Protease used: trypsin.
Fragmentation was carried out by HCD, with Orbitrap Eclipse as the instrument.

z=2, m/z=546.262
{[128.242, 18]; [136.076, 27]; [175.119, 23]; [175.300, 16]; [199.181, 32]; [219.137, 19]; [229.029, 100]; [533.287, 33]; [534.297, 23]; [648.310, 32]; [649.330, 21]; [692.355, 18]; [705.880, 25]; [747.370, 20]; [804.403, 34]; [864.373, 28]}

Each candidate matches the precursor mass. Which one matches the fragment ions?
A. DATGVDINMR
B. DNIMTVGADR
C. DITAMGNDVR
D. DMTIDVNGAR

Pick A, DATGVDINMR.

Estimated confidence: very high
Annotation: y1 (175.12) | y4 (533.29) | y5 (648.31) | y6 (747.37) | y7 (804.40)